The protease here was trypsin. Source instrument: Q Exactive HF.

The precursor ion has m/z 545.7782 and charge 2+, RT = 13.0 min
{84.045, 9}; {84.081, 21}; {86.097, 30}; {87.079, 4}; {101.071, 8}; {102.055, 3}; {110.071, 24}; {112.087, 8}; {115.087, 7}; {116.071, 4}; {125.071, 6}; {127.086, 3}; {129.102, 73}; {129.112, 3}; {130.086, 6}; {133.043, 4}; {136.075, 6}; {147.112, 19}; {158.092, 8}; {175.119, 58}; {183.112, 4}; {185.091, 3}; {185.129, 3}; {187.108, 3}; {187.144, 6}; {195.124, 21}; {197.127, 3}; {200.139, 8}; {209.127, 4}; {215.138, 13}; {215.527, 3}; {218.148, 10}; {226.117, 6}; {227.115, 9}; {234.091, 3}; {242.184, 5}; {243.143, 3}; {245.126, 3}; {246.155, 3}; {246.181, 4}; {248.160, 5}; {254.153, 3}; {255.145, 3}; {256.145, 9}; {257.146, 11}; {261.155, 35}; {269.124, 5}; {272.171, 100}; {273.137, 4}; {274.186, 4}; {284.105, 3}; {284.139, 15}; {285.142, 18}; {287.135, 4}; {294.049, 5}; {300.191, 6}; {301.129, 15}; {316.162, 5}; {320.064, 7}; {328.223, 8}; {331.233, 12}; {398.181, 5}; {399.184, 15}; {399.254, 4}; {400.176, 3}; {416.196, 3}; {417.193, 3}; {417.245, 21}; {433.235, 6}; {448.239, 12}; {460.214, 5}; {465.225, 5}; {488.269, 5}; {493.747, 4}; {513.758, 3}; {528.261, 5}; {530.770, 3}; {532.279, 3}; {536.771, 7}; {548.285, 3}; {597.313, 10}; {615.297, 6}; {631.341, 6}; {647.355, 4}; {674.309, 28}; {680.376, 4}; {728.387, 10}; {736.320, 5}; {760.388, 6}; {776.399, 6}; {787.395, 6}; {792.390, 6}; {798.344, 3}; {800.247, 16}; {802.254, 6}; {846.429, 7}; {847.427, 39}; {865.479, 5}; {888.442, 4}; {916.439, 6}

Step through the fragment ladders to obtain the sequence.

The precursor ion (m/z 545.7782, charge 2+) has a neutral mass of 1089.542 Da.

y series, reading in from the C-terminus, initial value water plus a proton (19.018):
y1 175.119: +156.101 = R
y3 417.245: +242.126 = perhaps E + L/I, or K + N (order unknown)
y4 532.279: +115.034 = D
y5 631.341: +99.062 = V
y6 760.388: +129.047 = E
y7 847.427: +87.039 = S
Interval from the last y ion to the full peptide (MH+): 243.12 = perhaps D + K, or R + S (order unknown)

b series read N-terminus first; origin at a proton (1.007):
b ion 460.214: +459.207 = a gap, not read here
b ion 674.309: +214.095 = perhaps D + V (order unknown)
b ion 787.395: +113.086 = L/I
b ion 916.439: +129.044 = E
Gap between the last b ion and the whole peptide (MH+, less water): 156.10 = R

Result: <243.12>SEVDLER, incomplete where a mass is shown. L is written for L/I.

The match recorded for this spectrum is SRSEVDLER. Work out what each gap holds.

Gap 243.12 -> SR (243.133)
Calculated mass 1089.541 Da; observed 1089.542 Da.

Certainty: 99%
Assignments: 84.05: E-H2O immonium, 86.10: L/I immonium, 102.06: E immonium, 112.09: R-NH3 immonium, 129.11: R immonium, 158.09: y1-NH3, 175.12: y1, 227.12: b2-NH3, 287.14: y2-NH3, 417.25: y3, 460.21: b4, 493.75: y8-NH3++, 532.28: y4, 536.77: parent-H2O++, 631.34: y5, 674.31: b6, 760.39: y6, 787.40: b7, 847.43: y7, 888.44: a8, 916.44: b8